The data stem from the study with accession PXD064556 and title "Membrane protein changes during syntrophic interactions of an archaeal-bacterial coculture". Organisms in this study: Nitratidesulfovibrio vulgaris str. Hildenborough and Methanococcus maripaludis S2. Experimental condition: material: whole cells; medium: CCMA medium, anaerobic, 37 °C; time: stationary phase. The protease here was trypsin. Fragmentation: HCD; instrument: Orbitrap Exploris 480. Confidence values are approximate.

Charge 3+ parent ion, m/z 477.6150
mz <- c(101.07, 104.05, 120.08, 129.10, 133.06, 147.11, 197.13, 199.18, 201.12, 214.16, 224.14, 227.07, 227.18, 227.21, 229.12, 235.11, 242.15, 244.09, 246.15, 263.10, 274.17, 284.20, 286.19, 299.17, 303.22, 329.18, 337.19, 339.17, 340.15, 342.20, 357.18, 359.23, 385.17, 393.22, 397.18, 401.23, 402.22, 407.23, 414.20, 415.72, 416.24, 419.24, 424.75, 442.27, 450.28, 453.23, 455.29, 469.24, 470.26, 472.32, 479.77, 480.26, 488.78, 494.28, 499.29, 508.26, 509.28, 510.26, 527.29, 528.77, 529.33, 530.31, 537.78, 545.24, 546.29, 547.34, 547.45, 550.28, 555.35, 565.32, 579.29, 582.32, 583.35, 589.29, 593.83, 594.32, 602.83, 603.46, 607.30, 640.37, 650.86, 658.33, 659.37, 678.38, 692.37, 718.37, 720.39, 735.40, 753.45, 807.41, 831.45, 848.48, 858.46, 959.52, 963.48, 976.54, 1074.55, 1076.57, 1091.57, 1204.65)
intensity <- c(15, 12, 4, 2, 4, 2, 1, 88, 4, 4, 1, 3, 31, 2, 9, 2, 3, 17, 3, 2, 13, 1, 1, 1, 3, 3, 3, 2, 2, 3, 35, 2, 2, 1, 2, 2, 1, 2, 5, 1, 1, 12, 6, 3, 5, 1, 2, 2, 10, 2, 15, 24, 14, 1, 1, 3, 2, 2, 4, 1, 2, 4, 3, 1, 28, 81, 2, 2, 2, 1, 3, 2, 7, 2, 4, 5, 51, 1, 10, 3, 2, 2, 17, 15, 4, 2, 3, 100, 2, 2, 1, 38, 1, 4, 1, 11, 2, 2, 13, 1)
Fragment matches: 147.11 = y1 | 303.22 = y2 | 450.28 = y3 | 547.34 = y4 | 274.17 = y4++ | 678.38 = y5 | 735.40 = y6 | 848.48 = y7 | 424.75 = y7++ | 976.54 = y8 | 488.78 = y8++ | 1091.57 = y9 | 546.29 = y9++ | 1204.65 = y10 | 602.83 = y10++ | 659.37 = y11++ | 227.18 = b2 | 455.29 = b4 | 583.35 = b5 | 753.45 = b7 | 129.10 = y1-H2O | 286.19 = y2-NH3 | 530.31 = y4-NH3 | 718.37 = y6-NH3 | 959.52 = y8-NH3 | 480.26 = y8-NH3++ | 1074.55 = y9-NH3 | 537.78 = y9-NH3++ | 593.83 = y10-H2O++ | 594.32 = y10-NH3++ | 650.86 = y11-NH3++ | 199.18 = a2 | 555.35 = a5 | 201.12 = internal LD-CO | 214.16 = internal QL-CO | 229.12 = internal LD | 242.15 = internal QL | 244.09 = internal DQ | 299.17 = internal QLG | 342.20 = internal LLD | 357.18 = internal LDQ | 414.20 = internal DQLG | 470.26 = internal LLDQ | 101.07 = Imm-Q | 104.05 = Imm-M | 120.08 = Imm-F
Potential peptides:
* LLLDQLGMPFRK (very high)
Modifications: none
Molecular formula: C66H111N17O16S
Precursor error: +8.1 ppm
Bond coverage: 11 of 11
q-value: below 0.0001
Protein: Large ribosomal subunit protein uL5 (rplE, Q72CG8)
Position in protein: 168-179
Species: Nitratidesulfovibrio vulgaris
Measured neutral mass: 1429.823 Da
Likely also present: FDLADFAR (2+), giving 263.10 = b2 | 393.22 = y3 | 579.29 = y5 | 692.37 = y6 | 807.41 = y7